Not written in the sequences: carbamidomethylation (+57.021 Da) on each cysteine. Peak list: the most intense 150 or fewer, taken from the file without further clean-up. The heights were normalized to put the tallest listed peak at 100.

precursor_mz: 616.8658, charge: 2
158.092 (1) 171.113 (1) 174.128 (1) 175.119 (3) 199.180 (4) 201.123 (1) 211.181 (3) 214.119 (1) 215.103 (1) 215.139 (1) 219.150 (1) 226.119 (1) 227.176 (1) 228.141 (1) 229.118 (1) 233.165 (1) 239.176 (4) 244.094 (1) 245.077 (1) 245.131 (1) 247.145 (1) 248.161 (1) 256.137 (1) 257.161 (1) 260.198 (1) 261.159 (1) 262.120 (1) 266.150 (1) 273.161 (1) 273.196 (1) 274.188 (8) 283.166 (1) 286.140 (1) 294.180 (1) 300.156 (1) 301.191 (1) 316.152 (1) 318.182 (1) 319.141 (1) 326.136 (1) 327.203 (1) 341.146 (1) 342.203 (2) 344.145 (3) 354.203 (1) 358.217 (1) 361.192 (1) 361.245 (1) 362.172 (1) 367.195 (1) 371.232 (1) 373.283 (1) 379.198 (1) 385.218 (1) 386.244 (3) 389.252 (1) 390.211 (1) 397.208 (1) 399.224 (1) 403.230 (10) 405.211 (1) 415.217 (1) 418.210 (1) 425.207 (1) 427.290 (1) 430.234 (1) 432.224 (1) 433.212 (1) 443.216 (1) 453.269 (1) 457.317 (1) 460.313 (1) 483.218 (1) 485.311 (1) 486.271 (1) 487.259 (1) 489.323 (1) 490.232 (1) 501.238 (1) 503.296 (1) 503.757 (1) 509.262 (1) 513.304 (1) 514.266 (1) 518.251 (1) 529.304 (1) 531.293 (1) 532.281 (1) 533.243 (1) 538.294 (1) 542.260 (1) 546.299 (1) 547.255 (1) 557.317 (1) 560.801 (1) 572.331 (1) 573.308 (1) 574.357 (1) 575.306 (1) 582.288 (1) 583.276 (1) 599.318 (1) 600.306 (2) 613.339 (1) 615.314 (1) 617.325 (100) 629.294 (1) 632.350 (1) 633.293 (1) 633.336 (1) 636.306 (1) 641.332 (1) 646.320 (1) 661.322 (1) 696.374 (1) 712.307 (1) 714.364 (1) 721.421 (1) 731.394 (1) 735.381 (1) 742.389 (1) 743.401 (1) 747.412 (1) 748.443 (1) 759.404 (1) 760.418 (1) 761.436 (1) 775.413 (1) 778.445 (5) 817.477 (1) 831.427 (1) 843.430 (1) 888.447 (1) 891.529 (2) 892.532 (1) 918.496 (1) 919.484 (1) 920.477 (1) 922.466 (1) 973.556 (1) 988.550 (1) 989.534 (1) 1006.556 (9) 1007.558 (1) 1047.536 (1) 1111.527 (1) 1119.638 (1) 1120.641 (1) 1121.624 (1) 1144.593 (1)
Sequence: IIDIGFNVLTK, probability 0.99
Theoretical neutral mass: 1231.7176 Da
Mass error: -0.5 ppm
Stretches of unproven order: T10-K11
Peak identities: 1006.556: y9+, 778.445: y7+, 199.180: a2+, 342.203: b3+, 891.529: y8+, 227.176: b2+, 1119.638: y10+, 1007.558: y9+ 13C, 721.421: y6+, 418.210: internal GFNV, 248.161: y2+, 318.182: internal IGF, 361.245: y3+, 574.357: y5+, 319.141: internal GFN, 460.313: y4+, 1120.641: y10+ 13C, 892.532: y8+ 13C, 989.534: y9-NH3+, 988.550: y9-H2O+, 286.140: internal DIG, 433.212: internal DIGF, 399.224: internal IDIG, 432.224: internal IGFN, 327.203: internal NVL

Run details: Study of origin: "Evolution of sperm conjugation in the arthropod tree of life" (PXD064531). Recorded for this sample: organism: Cuerna striata; material: spermatostyles (pooled from several males); extract: SDS-PAGE gel slice, in-gel tryptic digest; fraction: gel slice 2. Digestion enzyme: trypsin. Tandem mass spectra were obtained on Orbitrap Fusion Lumos.